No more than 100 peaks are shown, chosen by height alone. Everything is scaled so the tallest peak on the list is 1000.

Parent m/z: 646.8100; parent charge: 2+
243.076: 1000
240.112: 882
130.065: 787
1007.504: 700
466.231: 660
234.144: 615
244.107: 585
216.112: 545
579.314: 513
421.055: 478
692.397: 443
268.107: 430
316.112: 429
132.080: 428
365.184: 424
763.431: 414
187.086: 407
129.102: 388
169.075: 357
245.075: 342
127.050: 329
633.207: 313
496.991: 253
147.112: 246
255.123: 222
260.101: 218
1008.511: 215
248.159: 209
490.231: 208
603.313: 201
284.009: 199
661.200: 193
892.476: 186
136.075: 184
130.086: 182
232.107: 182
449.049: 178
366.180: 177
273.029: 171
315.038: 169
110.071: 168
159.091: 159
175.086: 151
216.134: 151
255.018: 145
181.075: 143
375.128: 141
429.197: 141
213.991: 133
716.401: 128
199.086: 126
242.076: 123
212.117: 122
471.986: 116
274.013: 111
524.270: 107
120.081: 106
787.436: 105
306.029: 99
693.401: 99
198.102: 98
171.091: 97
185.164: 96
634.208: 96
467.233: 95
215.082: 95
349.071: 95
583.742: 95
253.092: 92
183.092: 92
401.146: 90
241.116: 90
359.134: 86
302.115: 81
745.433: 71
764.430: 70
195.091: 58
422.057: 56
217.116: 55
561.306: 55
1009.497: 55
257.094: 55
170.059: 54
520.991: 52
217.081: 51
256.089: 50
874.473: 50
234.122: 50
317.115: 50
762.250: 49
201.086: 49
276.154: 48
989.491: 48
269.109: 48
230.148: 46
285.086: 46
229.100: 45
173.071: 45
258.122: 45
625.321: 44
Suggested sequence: [Acetyl]-GWDEALLTMSK
Assignment confidence: 99%
Elemental formula: C57H89N13O19S
Calculated mass: 1291.6118 Da
Cleavages seen: 9 of 10
Peak assignments: 147.112 = y(1); 234.144 = y(2); 365.184 = y(3); 466.231 = y(4); 579.314 = y(5); 692.397 = y(6); 763.431 = y(7); 892.476 = y(8); 1007.504 = y(9); 401.146 = b(3); 129.102 = y(1)-H2O; 130.086 = y(1)-NH3; 216.134 = y(2)-H2O; 561.306 = y(5)-H2O; 874.473 = y(8)-H2O; 989.491 = y(9)-H2O; 268.107 = b(2)-H2O; 258.122 = a(2); 316.112 = DEA internal; 429.197 = DEAL internal; 159.091 = Imm-W; 269.109 = b(2)-H2O isotope; 317.115 = DEA internal isotope; 467.233 = y(4) isotope; 693.401 = y(6) isotope; 764.430 = y(7) isotope; 1008.511 = y(9) isotope

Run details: Origin (species): Homo sapiens. Peptides were produced with trypsin as the protease. MS/MS fragmentation: HCD.